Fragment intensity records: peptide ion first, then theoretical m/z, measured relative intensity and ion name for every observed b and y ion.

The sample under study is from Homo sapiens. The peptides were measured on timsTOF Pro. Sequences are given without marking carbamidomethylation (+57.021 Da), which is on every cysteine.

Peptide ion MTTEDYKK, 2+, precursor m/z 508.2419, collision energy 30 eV
[233.095,0.753] = b2+
[275.208,0.704] = y2+
[438.271,0.543] = y3+
[553.298,0.593] = y4+
[682.341,0.407] = y5+
[783.388,1.000] = y6+
[884.436,0.926] = y7+

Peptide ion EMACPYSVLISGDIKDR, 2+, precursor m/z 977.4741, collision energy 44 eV
[261.090,0.376] = b2+
[332.127,0.917] = b3+
[418.241,0.165] = y3+
[492.158,0.871] = b4+
[531.325,0.647] = y4+
[589.211,0.259] = b5+
[646.352,0.118] = y5+
[703.373,0.518] = y6+
[752.274,0.494] = b6+
[790.405,0.753] = y7+
[839.306,0.153] = b7+
[903.489,0.247] = y8+
[938.375,1.000] = b8+
[1016.573,0.447] = y9+
[1115.642,0.247] = y10+
[1164.543,0.235] = b10+
[1202.674,0.118] = y11+
[1462.790,0.600] = y13+

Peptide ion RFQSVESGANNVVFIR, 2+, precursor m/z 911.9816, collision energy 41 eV
[435.271,0.273] = y3+
[534.340,0.299] = y4+
[633.408,0.584] = y5+
[747.378,0.364] = b6+
[834.410,1.000] = b7+
[861.494,0.688] = y7+
[891.432,0.416] = b8+
[932.531,0.766] = y8+
[962.469,0.442] = b9+
[989.553,0.442] = y9+
[1076.585,0.701] = y10+

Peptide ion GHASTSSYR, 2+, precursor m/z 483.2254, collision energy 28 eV
[195.088,0.254] = b2+
[266.125,0.074] = b3+
[338.182,0.185] = y2+
[353.157,0.169] = b4+
[425.214,0.413] = y3+
[512.246,0.296] = y4+
[541.237,0.159] = b6+
[613.294,0.365] = y5+
[700.326,0.789] = y6+
[771.363,1.000] = y7+

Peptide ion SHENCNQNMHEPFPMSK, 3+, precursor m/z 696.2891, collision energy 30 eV
[234.145,0.344] = y2+
[354.141,0.146] = b3+
[365.185,0.250] = y3+
[486.734,0.458] = y8++
[492.683,0.635] = b8++
[552.254,0.375] = y9++
[609.307,0.104] = y5+
[626.733,0.104] = b10++
[628.214,0.469] = b5+
[691.254,0.615] = b11++
[706.359,0.490] = y6+
[730.326,0.396] = y12++
[813.315,1.000] = b13++
[835.402,0.333] = y7+
[867.363,0.490] = y14++
[972.461,0.438] = y8+
[984.359,0.448] = b8+
[1115.399,0.562] = b9+

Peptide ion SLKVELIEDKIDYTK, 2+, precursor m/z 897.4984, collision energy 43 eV
[411.224,0.644] = y3+
[428.287,1.000] = b4+
[526.251,0.616] = y4+
[557.329,0.329] = b5+
[670.413,0.781] = b6+
[767.430,0.151] = y6+
[783.497,0.808] = b7+
[1011.499,0.973] = y8+
[1027.567,0.959] = b9+
[1124.583,0.959] = y9+

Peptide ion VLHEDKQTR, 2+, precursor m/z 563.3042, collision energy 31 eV
[350.219,0.527] = b3+
[404.225,0.543] = y3+
[479.261,0.480] = b4+
[532.320,0.851] = y4+
[594.288,0.339] = b5+
[647.347,1.000] = y5+
[776.390,0.669] = y6+
[913.449,0.283] = y7+
[951.489,0.173] = b8+
[1026.533,0.220] = y8+

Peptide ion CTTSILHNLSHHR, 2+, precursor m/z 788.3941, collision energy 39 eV
[262.086,0.878] = b2+
[312.178,0.682] = y2+
[363.133,0.318] = b3+
[449.237,0.399] = y3+
[450.165,1.000] = b4+
[536.269,0.428] = y4+
[563.249,0.335] = b5+
[649.353,0.613] = y5+
[676.333,0.370] = b6+
[763.396,0.740] = y6+
[813.392,0.202] = b7+
[900.455,0.520] = y7+
[927.435,0.133] = b8+
[1013.539,0.538] = y8+
[1040.519,0.133] = b9+
[1126.623,0.121] = y9+
[1127.551,0.341] = b10+
[1213.655,0.295] = y10+
[1264.610,0.214] = b11+
[1314.703,0.069] = y11+

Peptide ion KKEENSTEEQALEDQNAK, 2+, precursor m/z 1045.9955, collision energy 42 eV
[257.197,0.623] = b2+
[332.193,0.594] = y3+
[386.240,0.472] = b3+
[460.251,0.462] = y4+
[575.278,0.368] = y5+
[629.325,0.104] = b5+
[704.321,0.368] = y6+
[716.357,0.358] = b6+
[817.405,1.000] = y7+
[888.442,0.094] = y8+
[1075.490,0.198] = b9+
[1387.670,0.462] = b12+

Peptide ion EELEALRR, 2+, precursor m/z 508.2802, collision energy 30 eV
[259.092,0.310] = b2+
[331.220,0.543] = y2+
[372.177,0.483] = b3+
[444.304,0.819] = y3+
[501.219,0.448] = b4+
[515.341,0.819] = y4+
[572.256,0.440] = b5+
[644.384,1.000] = y5+
[685.340,0.457] = b6+
[757.468,0.379] = y6+
[841.441,0.086] = b7+
[886.510,0.172] = y7+